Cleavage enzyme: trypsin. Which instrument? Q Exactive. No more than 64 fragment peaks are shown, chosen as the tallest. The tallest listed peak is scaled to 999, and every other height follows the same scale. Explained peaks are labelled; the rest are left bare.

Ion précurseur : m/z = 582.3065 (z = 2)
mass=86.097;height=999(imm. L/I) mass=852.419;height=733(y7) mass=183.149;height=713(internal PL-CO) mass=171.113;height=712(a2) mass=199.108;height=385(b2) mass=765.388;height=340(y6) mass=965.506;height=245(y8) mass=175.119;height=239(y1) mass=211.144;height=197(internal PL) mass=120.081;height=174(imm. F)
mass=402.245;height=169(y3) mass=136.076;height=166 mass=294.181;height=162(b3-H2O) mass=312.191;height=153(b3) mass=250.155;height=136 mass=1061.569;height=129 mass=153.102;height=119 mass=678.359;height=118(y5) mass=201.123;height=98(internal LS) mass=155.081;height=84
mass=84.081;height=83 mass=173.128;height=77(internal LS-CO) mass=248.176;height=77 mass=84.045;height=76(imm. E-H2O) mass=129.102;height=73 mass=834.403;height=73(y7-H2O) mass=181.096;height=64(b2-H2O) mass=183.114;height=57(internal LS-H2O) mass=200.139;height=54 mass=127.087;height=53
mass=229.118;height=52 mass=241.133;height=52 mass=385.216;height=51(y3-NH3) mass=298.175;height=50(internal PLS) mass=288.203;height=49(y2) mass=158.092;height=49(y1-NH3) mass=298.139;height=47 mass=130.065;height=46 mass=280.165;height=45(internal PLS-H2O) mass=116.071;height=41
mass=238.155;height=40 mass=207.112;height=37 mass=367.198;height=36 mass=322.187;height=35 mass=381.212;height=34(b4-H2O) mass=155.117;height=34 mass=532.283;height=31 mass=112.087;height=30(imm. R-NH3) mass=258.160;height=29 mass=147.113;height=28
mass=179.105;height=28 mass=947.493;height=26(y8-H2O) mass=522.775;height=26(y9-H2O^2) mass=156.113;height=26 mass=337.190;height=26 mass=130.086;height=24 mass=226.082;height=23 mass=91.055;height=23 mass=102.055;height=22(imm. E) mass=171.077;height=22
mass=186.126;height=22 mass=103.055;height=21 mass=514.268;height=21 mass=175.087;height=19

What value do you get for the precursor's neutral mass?
The neutral mass is 1162.598 Da, from (m/z − 1.00728) × 2.

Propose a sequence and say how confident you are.
TPLSSFENIR (almost certain, 99%)

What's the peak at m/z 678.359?
The identity of the m/z 678.359 peak is y5: the last 5 residues (FENIR), charge 1+.

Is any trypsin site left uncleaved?
The peptide contains none.

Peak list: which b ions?
b2 and b3.